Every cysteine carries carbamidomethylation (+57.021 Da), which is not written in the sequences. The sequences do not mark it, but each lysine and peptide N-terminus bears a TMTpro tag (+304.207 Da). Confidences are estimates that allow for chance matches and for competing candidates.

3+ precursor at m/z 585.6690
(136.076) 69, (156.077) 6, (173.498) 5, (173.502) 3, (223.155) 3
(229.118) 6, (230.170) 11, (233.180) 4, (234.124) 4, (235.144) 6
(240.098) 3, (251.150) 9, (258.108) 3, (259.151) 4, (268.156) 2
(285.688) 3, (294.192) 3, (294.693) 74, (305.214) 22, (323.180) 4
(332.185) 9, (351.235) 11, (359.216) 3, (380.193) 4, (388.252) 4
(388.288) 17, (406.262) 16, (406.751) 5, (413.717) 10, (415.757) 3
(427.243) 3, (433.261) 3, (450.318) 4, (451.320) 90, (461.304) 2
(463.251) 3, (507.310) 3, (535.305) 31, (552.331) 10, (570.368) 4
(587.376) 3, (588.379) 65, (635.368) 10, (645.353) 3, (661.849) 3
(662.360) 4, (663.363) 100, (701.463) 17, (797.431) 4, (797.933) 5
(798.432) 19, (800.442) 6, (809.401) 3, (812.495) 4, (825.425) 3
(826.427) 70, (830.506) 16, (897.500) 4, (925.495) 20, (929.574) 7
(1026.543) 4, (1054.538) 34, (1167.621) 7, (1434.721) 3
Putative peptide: TEQYVELHK
Estimated confidence: confident, 99%
Other candidates: none found
Modifications: only the fixed ones
Elemental formula: C67[13C]14H129N15[15N]4O23
Calculated mass: 1753.9860 Da
Mass error: -0.5 ppm
Explained intensity: 83%
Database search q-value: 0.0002
Protein: Gephyrin (Gphn, Q03555)
Species: Rattus norvegicus
Precursor neutral mass: 1753.985 Da
Stretches of unproven order: none
Ions assigned: 136.076 is Y immonium; 223.155 is LH-CO internal; 229.118 is VE internal; 240.098 is EQ-H2O internal; 251.150 is LH internal; 258.108 is EQ internal; 294.693 is y_2^2+; 305.214 is cleaved tag; 351.235 is y_3^2+; 380.193 is ELH internal; 406.262 is b_1; 406.751 is y_4-H2O^2+; 415.757 is y_4^2+; 451.320 is y_1; 507.310 is a_2; 535.305 is b_2; 570.368 is y_2-H2O; 588.379 is y_2; 635.368 is a_3; 645.353 is b_3-H2O; 663.363 is b_3; 701.463 is y_3; 798.432 is a_4; 809.401 is b_4-NH3; 812.495 is y_4-H2O; 826.427 is b_4; 830.506 is y_4; 897.500 is a_5; 925.495 is b_5; 929.574 is y_5; 1026.543 is a_6; 1054.538 is b_6; 1167.621 is b_7

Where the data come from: This sample is of Rattus norvegicus origin. The sample: material: whole brain. enzyme=trypsin. Mass spectrometer Orbitrap Fusion, fragmentation HCD.